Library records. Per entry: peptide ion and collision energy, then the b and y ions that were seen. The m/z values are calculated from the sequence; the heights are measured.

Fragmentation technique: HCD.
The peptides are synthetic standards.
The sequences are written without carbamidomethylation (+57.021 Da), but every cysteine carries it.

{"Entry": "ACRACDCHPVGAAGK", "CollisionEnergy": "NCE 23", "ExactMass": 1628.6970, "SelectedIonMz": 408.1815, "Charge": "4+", "m_z": [147.113, 173.608, 194.592, 204.134, 230.110, 232.075, 275.171, 300.179, 310.126, 344.458, 346.208, 367.639, 368.709, 376.809, 388.176, 403.230, 409.832, 428.839, 448.724, 452.518, 459.213, 466.884, 506.237, 516.184, 520.227, 586.253, 599.351, 614.244, 621.771, 642.755, 678.274, 713.792, 734.271, 736.410, 894.302], "I": [3, 1, 3, 2, 1, 2, 3, 28, 2, 2, 1, 2, 2, 1, 3, 14, 3, 1, 11, 1, 1, 24, 12, 12, 100, 5, 12, 1, 3, 6, 11, 2, 1, 1, 3], "ann": ["y1", "y4²⁺", "b3²⁺", "y2", "b4²⁺", "b2", "y3", "y7²⁺", "b5²⁺", "b8³⁺", "y4", "b6²⁺", "y8²⁺", "b9³⁺", "b3", "y5", "b10³⁺", "b11³⁺", "y9²⁺", "b12³⁺", "b4", "y13³⁺", "y10²⁺", "b8²⁺", "y14³⁺", "y11²⁺", "y7", "b10²⁺", "y12²⁺", "b11²⁺", "b12²⁺", "b13²⁺", "b6", "y8", "b7"]}

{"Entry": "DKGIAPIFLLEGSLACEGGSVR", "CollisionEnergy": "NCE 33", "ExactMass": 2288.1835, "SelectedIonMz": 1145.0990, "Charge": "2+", "m_z": [175.119, 244.129, 274.187, 301.151, 361.219, 414.235, 418.241, 475.262, 485.272, 582.325, 604.305, 695.409, 764.336, 835.373, 842.477, 902.967, 938.485, 948.457, 955.561, 1035.489, 1068.645, 1087.586, 1092.510, 1197.688, 1221.553, 1334.637, 1447.721, 1594.789, 1707.873, 1804.926, 1875.963], "I": [16, 19, 5, 25, 4, 21, 4, 29, 48, 9, 6, 17, 20, 25, 12, 4, 4, 15, 13, 11, 7, 4, 76, 6, 63, 65, 43, 45, 8, 100, 24], "ann": ["y1", "b2", "y2", "b3", "y3", "b4", "y4", "y5", "b5", "b6", "y6", "b7", "y7", "y8", "b8", "y17²⁺", "y18²⁺", "y9", "b9", "y10", "b10", "y21²⁺", "y11", "b11", "y12", "y13", "y14", "y15", "y16", "y17", "y18"]}

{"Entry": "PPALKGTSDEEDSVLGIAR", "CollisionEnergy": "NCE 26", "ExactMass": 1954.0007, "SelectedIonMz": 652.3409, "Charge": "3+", "m_z": [175.119, 195.113, 246.156, 265.176, 266.150, 314.711, 358.227, 359.240, 376.719, 379.234, 415.740, 416.262, 434.232, 498.753, 507.329, 529.346, 544.783, 563.275, 620.788, 628.414, 664.304, 665.398, 696.336, 713.838, 715.446, 724.847, 752.430, 770.380, 788.894, 798.891, 830.473, 845.436, 855.433, 867.457, 880.955, 929.481, 959.516, 996.500, 1088.558, 1125.542, 1203.585, 1240.569, 1290.617, 1327.601, 1426.670, 1448.686], "I": [5, 2, 11, 2, 3, 1, 1, 8, 1, 7, 1, 86, 18, 10, 4, 100, 1, 27, 48, 24, 36, 1, 4, 27, 31, 1, 3, 12, 2, 3, 31, 1, 1, 5, 5, 32, 11, 5, 5, 3, 1, 3, 1, 3, 2, 1], "ann": ["y1", "b2", "y2", "y5²⁺", "b3", "y6²⁺", "y7²⁺", "y3", "b8²⁺", "b4", "y8²⁺", "y4", "b9²⁺", "b10²⁺", "b5", "y5", "y10²⁺", "b11²⁺", "b12²⁺", "y6", "b13²⁺", "b7", "y13²⁺", "b14²⁺", "y7", "y14²⁺", "b8", "b15²⁺", "y15²⁺", "b16²⁺", "y8", "y16²⁺", "b17²⁺", "b9", "y17²⁺", "y18²⁺", "y9", "b10", "y10", "b11", "y11", "b12", "y12", "b13", "b14", "y14"]}

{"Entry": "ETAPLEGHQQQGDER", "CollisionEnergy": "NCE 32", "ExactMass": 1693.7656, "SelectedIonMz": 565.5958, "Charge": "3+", "m_z": [175.119, 231.098, 304.162, 430.696, 476.210, 499.226, 527.737, 592.258, 604.269, 648.800, 697.326, 698.336, 732.327, 732.845, 783.369, 860.386, 997.445, 1054.466, 1183.509, 1296.593], "I": [14, 8, 21, 3, 20, 15, 28, 42, 13, 46, 100, 10, 14, 27, 2, 18, 4, 9, 6, 2], "ann": ["y1", "b2", "y2", "y7²⁺", "y4", "y8²⁺", "y9²⁺", "y10²⁺", "y5", "y11²⁺", "y12²⁺", "b7", "y6", "y13²⁺", "y14²⁺", "y7", "y8", "y9", "y10", "y11"]}

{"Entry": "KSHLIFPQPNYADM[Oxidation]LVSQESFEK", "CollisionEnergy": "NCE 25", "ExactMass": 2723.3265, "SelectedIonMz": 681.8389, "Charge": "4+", "m_z": [147.113, 276.155, 363.719, 384.182, 412.245, 423.224, 427.698, 466.251, 466.277, 476.274, 477.232, 504.593, 510.256, 524.801, 553.605, 579.361, 581.822, 591.299, 607.292, 624.322, 639.298, 663.354, 698.872, 726.430, 756.386, 767.357, 829.903, 854.389, 886.445, 935.980, 951.541, 953.457, 979.496, 999.959, 1043.525, 1066.542, 1328.604], "I": [4, 2, 2, 2, 3, 3, 7, 1, 1, 24, 5, 4, 8, 1, 21, 11, 4, 2, 2, 3, 12, 8, 5, 11, 26, 12, 60, 100, 52, 9, 9, 25, 2, 1, 2, 5, 1], "ann": ["y1", "y2", "b6²⁺", "y6²⁺", "b7²⁺", "y3", "y7²⁺", "b12³⁺", "b4", "b8²⁺", "y8²⁺", "b13³⁺", "y4", "b9²⁺", "b14³⁺", "b5", "b10²⁺", "b15³⁺", "y10²⁺", "b16³⁺", "y5", "b11²⁺", "b12²⁺", "b6", "b13²⁺", "y6", "b14²⁺", "y7", "b15²⁺", "b16²⁺", "b8", "y8", "b17²⁺", "y17²⁺", "b18²⁺", "y9", "y11"]}

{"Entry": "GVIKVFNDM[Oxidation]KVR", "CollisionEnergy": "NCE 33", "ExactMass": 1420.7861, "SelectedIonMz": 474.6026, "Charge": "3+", "m_z": [157.097, 175.119, 201.645, 270.181, 274.187, 275.163, 332.676, 389.697, 398.276, 402.282, 463.232, 497.345, 512.766, 549.318, 576.813, 624.344, 633.355, 644.413, 664.345, 758.456, 778.388, 873.483, 925.456, 1024.524], "I": [55, 47, 5, 14, 60, 72, 12, 17, 6, 57, 48, 27, 67, 20, 100, 3, 51, 11, 16, 3, 23, 10, 33, 22], "ann": ["b2", "y1", "y3²⁺", "b3", "y2", "y4²⁺", "y5²⁺", "y6²⁺", "b4", "y3", "y7²⁺", "b5", "y8²⁺", "y4", "y9²⁺", "b11²⁺", "y10²⁺", "b6", "y5", "b7", "y6", "b8", "y7", "y8"]}

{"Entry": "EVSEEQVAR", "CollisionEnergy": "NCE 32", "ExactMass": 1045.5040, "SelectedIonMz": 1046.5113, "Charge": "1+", "m_z": [175.119, 246.156, 345.224, 445.193, 473.283, 574.235, 602.326, 702.294, 731.368, 801.362, 818.400, 917.469], "I": [95, 24, 16, 23, 91, 26, 100, 46, 10, 27, 14, 62], "ann": ["y1", "y2", "y3", "b4", "y4", "b5", "y5", "b6", "y6", "b7", "y7", "y8"]}

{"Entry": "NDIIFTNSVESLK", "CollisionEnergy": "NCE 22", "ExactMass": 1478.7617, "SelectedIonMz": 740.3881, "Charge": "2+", "m_z": [147.113, 230.077, 260.197, 343.161, 347.229, 456.245, 476.271, 512.769, 569.311, 603.314, 625.853, 662.372, 683.367, 704.361, 776.415, 818.404, 877.463, 905.436, 1004.505, 1024.531, 1133.547, 1137.615, 1250.699], "I": [4, 29, 1, 91, 6, 36, 5, 1, 2, 8, 8, 5, 1, 4, 12, 1, 29, 1, 1, 100, 2, 80, 11], "ann": ["y1", "b2", "y2", "b3", "y3", "b4", "y4", "y9²⁺", "y10²⁺", "b5", "y11²⁺", "y6", "y12²⁺", "b6", "y7", "b7", "y8", "b8", "b9", "y9", "b10", "y10", "y11"]}

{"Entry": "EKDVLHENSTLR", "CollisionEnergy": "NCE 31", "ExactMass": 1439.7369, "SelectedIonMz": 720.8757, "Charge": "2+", "m_z": [175.119, 258.145, 288.203, 373.172, 389.251, 428.717, 472.240, 476.283, 485.259, 534.793, 577.278, 585.324, 590.326, 592.307, 656.354, 719.368, 722.383, 851.426, 856.427, 965.469, 969.511, 1052.501, 1068.580, 1153.548, 1183.607, 1266.632], "I": [18, 9, 3, 20, 3, 16, 11, 5, 8, 14, 1, 8, 22, 27, 18, 51, 13, 5, 100, 2, 55, 1, 16, 1, 22, 2], "ann": ["y1", "b2", "y2", "b3", "y3", "y7²⁺", "b4", "y4", "y8²⁺", "y9²⁺", "b10²⁺", "b5", "y5", "y10²⁺", "y11²⁺", "y6", "b6", "b7", "y7", "b8", "y8", "b9", "y9", "b10", "y10", "b11"]}

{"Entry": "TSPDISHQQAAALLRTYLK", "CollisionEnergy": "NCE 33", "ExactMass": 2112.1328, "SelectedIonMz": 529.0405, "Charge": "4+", "m_z": [147.113, 189.087, 260.197, 504.960, 524.829, 533.970, 560.348, 571.665, 610.007, 624.377, 642.358, 671.369, 680.409, 688.406, 756.936, 800.452, 856.994, 914.507, 977.614, 1048.651, 1119.688, 1247.747], "I": [36, 31, 12, 12, 10, 17, 14, 21, 32, 7, 100, 19, 7, 12, 16, 24, 12, 15, 8, 7, 7, 6], "ann": ["y1", "b2", "y2", "y13³⁺", "y9²⁺", "y14³⁺", "y10²⁺", "y15³⁺", "y16³⁺", "y11²⁺", "y17³⁺", "y18³⁺", "y5", "y12²⁺", "y13²⁺", "y14²⁺", "y15²⁺", "y16²⁺", "y8", "y9", "y10", "y11"]}

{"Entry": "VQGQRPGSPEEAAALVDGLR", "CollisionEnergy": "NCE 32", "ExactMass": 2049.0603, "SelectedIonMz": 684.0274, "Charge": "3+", "m_z": [175.119, 228.134, 285.156, 285.161, 288.203, 336.706, 345.224, 405.714, 413.214, 454.241, 460.251, 518.762, 559.320, 583.283, 618.802, 620.830, 654.321, 672.404, 689.839, 723.390, 741.383, 743.441, 746.381, 810.422, 814.478, 819.434, 883.463, 885.515, 911.974, 976.003, 1014.558, 1036.517, 1143.600, 1165.560, 1236.597, 1240.653, 1307.634, 1378.671, 1481.759], "I": [11, 38, 4, 4, 2, 2, 69, 4, 1, 2, 29, 9, 62, 28, 25, 6, 15, 60, 7, 3, 2, 76, 1, 29, 55, 6, 3, 28, 100, 11, 16, 9, 4, 6, 4, 3, 2, 3, 2], "ann": ["y1", "b2", "b3", "b5²⁺", "y2", "y6²⁺", "y3", "b8²⁺", "b4", "b9²⁺", "y4", "b10²⁺", "y5", "b11²⁺", "b12²⁺", "y12²⁺", "b13²⁺", "y6", "b14²⁺", "b7", "y15²⁺", "y7", "b15²⁺", "b8", "y8", "y16²⁺", "y17²⁺", "y9", "y18²⁺", "y19²⁺", "y10", "b10", "y11", "b11", "b12", "y12", "b13", "b14", "y15"]}

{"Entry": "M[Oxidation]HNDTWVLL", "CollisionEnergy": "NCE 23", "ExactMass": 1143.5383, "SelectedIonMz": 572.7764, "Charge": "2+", "m_z": [132.102, 245.186, 344.254, 401.153, 450.687, 507.229, 615.219, 801.298, 900.367, 1013.451], "I": [7, 52, 2, 11, 33, 17, 3, 32, 100, 12], "ann": ["y1", "y2", "y3", "b6²⁺", "b7²⁺", "b8²⁺", "b5", "b6", "b7", "b8"]}